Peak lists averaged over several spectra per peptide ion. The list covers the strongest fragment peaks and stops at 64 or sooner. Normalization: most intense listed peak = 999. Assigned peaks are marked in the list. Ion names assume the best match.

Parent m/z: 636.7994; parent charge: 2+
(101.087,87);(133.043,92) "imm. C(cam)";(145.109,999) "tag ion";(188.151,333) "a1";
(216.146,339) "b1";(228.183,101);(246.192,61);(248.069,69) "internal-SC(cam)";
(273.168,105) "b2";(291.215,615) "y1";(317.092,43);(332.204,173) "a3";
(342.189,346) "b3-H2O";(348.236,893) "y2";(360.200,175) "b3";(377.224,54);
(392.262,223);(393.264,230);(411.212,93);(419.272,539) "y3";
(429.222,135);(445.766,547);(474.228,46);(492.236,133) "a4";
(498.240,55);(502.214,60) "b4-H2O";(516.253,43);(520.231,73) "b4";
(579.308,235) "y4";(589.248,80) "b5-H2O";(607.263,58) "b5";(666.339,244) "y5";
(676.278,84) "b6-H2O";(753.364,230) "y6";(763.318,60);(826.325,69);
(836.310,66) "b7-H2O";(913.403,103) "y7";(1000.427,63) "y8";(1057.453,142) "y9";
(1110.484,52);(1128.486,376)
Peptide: (itraq4)-AGSC(cam)SSC(cam)AGK(itraq4)
Match probability: 0.99
Runners-up: -
PTMs: an iTRAQ 4-plex tag on the N-terminus, carbamidomethylation on C4, carbamidomethylation on C7 and an iTRAQ 4-plex tag on K10
Share of listed intensity explained: 73%
Cleavages seen: 9 of 9

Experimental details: The sample material stems from Arabidopsis thaliana. The spectra were recorded with HCD fragmentation.